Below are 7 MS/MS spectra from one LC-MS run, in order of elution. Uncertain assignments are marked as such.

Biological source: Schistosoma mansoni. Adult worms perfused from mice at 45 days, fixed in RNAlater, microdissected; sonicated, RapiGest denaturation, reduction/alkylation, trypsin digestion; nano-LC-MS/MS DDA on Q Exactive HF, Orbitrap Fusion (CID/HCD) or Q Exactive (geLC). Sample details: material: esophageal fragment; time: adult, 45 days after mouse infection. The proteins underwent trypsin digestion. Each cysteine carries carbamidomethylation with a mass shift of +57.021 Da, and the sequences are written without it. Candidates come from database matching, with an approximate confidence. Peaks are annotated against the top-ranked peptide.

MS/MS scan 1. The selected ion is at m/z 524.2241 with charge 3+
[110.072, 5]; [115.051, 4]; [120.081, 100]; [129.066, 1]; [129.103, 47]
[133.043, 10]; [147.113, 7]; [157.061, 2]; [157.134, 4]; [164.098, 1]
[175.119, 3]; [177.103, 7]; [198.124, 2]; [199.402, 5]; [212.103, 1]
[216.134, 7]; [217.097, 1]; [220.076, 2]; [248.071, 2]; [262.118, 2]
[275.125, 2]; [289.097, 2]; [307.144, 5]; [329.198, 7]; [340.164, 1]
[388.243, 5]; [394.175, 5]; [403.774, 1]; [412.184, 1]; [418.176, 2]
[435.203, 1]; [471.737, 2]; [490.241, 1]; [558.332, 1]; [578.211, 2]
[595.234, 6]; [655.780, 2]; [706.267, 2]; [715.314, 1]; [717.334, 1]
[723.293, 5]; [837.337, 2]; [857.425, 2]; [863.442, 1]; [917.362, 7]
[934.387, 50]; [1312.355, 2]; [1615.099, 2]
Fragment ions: y1 at 147.113, y2 at 307.144, y3 at 435.203, y4 at 595.234, y5 at 723.293, y6 at 837.337, y7 at 934.387, b2 at 115.051, b3 at 262.118, y1-H2O at 129.103, y3-NH3 at 418.176, y4-NH3 at 578.211, y5-NH3 at 706.267, y7-NH3 at 917.362, SK-H2O internal at 198.124, PN internal at 212.103, SK internal at 216.134, CS-CO internal at 220.076, CS internal at 248.071, QC internal at 289.097, PNQ internal at 340.164, imm F at 120.081, imm C(cam) at 133.043
Best candidate: GGFCSKPNQCQCK, probability 99%
Modifications: only the fixed ones; Precursor error: +1.2 ppm; Share of listed intensity explained: 80%; Protein's organism: Schistosoma mansoni

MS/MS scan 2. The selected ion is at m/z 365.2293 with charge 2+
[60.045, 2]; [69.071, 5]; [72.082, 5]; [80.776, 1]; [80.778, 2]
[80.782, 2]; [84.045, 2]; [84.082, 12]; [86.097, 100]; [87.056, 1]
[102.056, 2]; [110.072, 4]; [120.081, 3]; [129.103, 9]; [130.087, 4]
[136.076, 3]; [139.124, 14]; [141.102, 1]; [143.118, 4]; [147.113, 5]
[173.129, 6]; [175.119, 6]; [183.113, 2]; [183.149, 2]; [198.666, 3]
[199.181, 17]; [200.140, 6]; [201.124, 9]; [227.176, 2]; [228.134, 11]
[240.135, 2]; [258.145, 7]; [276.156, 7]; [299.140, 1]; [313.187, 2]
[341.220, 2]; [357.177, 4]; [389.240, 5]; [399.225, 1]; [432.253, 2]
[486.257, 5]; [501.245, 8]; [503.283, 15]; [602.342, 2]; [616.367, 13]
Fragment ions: y1 at 147.113, y2 at 276.156, y3 at 389.240, y6 at 616.367, b3 at 228.134, b4 at 341.220, y1-H2O at 129.103, y1-NH3 at 130.087, y2-H2O at 258.145, a2 at 143.118, a3 at 200.140, II-CO internal at 199.181, II internal at 227.176, imm E-H2O at 84.045, imm K-NH3 at 84.082, imm L/I at 86.097, imm E at 102.056
Best candidate: LGGIIEK, probability 80%

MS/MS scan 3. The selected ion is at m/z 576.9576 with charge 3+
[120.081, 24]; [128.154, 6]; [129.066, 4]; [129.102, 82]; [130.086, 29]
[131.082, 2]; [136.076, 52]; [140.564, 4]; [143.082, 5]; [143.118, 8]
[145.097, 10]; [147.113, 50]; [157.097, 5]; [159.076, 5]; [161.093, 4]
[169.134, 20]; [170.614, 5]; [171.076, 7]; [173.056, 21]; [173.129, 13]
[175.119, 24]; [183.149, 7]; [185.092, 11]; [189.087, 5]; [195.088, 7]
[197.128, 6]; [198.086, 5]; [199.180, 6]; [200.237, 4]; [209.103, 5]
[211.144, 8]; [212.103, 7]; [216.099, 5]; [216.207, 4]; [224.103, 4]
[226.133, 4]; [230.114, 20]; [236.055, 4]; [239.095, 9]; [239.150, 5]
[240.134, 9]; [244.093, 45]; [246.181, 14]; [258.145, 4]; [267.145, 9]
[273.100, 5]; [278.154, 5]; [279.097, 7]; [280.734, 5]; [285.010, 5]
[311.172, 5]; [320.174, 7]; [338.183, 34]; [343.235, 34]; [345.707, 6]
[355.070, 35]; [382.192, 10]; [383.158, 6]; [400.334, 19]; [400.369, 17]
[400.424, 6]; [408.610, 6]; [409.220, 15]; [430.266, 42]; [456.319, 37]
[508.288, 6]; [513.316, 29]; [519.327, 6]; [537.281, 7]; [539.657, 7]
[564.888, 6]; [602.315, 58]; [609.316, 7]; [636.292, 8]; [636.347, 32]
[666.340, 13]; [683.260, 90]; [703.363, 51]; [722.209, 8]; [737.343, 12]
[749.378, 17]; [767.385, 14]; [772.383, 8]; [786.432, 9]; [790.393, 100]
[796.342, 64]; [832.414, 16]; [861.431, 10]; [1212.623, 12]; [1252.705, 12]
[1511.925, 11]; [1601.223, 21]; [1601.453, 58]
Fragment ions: y1 at 147.113, y2 at 246.181, y3 at 343.235, y4 at 430.266, y6 at 602.315, y7 at 703.363, y8 at 790.393, y9 at 861.431, b3 at 382.192, b6 at 609.316, b7 at 666.340, b8 at 767.385, y1-H2O at 129.102, y1-NH3 at 130.086, y8-H2O at 772.383, b8-H2O at 749.378
Best candidate: LMHGGLGTTASTGDSPVK, probability 99%
Modifications: none; Precursor error: -0.2 ppm; Share of listed intensity explained: 34%; Protein's organism: Schistosoma mansoni

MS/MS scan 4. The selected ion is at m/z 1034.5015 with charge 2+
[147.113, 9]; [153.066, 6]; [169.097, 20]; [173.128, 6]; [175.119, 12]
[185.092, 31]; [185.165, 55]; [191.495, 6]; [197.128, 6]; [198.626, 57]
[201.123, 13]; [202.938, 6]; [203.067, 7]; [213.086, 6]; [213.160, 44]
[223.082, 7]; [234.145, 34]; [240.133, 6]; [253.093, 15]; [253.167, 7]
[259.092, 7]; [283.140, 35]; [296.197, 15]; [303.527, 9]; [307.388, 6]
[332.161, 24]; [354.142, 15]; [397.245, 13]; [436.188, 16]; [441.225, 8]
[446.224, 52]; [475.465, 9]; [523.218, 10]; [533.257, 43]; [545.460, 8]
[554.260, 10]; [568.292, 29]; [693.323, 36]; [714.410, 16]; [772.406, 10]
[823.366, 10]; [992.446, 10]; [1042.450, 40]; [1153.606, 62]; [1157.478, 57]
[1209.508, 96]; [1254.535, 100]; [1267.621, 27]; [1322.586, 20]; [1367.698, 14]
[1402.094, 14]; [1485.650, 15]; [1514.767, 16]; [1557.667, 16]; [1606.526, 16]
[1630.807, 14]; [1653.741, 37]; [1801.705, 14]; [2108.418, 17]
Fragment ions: y1 at 147.113, y2 at 234.145, y4 at 446.224, y5 at 533.257, y8 at 992.446, y10 at 1209.508, y11 at 1322.586, y12 at 1485.650, y14 at 1653.741, b2 at 213.160, b3-H2O at 296.197, b4-H2O at 397.245, a2 at 185.165, PAY internal at 332.161
Best candidate: VLTTPAYIGCLCWSPDSK, probability 99%
Modifications: only the fixed ones; Precursor error: +3.8 ppm; Share of listed intensity explained: 35%; Protein's organism: Schistosoma mansoni
Looks chimeric with: SDVPGQWVGEIEECTCPNGYEGLSCEK, 3+, precursor 1034.11. Ions: b2 at 203.067, y3 at 436.188, y4 at 523.218, y6 at 693.323, y9 at 1042.450

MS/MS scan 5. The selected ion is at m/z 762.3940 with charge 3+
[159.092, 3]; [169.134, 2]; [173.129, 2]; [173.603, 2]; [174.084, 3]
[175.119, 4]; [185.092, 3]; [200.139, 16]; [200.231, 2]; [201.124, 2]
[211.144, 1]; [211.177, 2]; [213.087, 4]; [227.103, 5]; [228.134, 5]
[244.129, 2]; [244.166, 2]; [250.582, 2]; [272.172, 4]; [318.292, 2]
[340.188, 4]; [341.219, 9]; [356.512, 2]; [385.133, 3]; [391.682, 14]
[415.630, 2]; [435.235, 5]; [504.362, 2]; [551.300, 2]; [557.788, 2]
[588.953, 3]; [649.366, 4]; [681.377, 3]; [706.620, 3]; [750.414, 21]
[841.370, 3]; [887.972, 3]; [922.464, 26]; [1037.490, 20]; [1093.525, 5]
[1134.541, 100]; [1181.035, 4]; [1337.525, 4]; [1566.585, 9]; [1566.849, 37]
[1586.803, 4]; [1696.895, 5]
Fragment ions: y1 at 175.119, y2 at 272.172, y3 at 435.235, y5 at 649.366, y6 at 750.414, y8 at 922.464, y9 at 1037.490, y10 at 1134.541, y14 at 1586.803, b2 at 228.134, b3 at 341.219, b6-H2O at 681.377, a2 at 200.139, PD-CO internal at 185.092, LP internal at 211.144, PD internal at 213.087, PE internal at 227.103, PEL internal at 340.188, PDGD internal at 385.133, imm W at 159.092
Best candidate: NLLWTAPELLPDGDTTIYPR, probability 90%
Modifications: none; Precursor error: -6.0 ppm; Share of listed intensity explained: 66%; Protein's organism: Schistosoma mansoni

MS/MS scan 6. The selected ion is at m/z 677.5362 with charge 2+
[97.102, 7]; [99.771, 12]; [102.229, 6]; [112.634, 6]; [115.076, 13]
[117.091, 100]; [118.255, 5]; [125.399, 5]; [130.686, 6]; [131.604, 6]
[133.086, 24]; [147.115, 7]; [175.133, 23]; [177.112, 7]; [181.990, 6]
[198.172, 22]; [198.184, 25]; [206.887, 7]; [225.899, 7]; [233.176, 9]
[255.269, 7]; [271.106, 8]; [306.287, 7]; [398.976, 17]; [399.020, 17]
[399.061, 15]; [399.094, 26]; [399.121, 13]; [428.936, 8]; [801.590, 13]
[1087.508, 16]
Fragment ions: no ion series assigned
Best candidate: unidentified

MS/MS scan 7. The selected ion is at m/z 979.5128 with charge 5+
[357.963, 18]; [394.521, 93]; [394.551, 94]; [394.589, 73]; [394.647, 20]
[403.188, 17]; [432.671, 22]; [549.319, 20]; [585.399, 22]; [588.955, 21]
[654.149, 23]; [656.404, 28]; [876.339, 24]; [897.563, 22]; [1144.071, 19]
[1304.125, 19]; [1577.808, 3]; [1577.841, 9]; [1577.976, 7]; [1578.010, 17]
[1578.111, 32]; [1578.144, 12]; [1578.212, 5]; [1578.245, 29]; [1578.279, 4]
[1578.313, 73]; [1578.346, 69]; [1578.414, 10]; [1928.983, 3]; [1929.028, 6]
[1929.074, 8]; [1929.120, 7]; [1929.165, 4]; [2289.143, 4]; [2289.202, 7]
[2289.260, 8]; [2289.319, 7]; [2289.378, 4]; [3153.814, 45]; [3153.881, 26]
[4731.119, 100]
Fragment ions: no ion series assigned
Best candidate: no peptide assigned